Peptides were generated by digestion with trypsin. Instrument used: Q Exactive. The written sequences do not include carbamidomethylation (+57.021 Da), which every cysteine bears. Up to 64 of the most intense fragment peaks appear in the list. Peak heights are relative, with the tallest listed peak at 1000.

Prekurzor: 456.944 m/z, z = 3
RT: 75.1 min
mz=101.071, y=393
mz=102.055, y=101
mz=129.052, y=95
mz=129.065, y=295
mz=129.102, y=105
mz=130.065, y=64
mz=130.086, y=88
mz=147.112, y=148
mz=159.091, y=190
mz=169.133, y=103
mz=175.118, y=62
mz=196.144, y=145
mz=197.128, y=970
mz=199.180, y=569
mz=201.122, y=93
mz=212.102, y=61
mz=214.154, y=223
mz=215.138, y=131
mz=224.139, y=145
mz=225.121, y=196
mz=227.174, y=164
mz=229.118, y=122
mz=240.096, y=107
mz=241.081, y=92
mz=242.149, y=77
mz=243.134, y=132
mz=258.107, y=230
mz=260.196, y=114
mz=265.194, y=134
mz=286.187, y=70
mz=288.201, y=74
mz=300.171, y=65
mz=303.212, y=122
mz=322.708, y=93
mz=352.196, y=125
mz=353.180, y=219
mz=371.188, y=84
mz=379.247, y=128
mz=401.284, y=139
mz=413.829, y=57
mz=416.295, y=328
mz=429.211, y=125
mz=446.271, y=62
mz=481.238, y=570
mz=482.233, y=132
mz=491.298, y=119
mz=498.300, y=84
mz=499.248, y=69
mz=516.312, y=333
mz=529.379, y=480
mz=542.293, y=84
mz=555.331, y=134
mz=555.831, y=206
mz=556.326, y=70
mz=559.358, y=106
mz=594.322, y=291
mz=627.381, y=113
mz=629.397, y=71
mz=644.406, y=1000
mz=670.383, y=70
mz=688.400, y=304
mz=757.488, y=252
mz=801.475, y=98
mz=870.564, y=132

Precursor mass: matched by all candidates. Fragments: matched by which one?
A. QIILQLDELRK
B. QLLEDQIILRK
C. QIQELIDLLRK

C - QIQELIDLLRK.

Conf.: very high, 99%
Assignments: y5 at 644.406; b4-H2O at 481.238; LI-CO internal at 199.180; y4 at 529.379; a1 at 101.071; y3 at 416.295; b5-H2O at 594.322; y6 at 757.488; QE internal at 258.107; a2 at 214.154; b3-NH3 at 353.180; y9-NH3^2 at 555.831; b2-NH3 at 225.121; LI internal at 227.174; y1 at 147.112; b2-H2O at 224.139; y4^2 at 265.194; y9-H2O^2 at 555.331; y7 at 870.564; EL internal at 243.134; EL-CO internal at 215.138; y6^2 at 379.247; b3-H2O at 352.196; y2 at 303.212; ID internal at 229.118; y5-NH3 at 627.381; QE-H2O internal at 240.096; y1-H2O at 129.102; Imm-E at 102.055; y5^2 at 322.708; ID-CO internal at 201.122; y1-NH3 at 130.086; IQE internal at 371.188; DLLR internal at 498.300; b2 at 242.149; y2-NH3 at 286.187; b4 at 499.248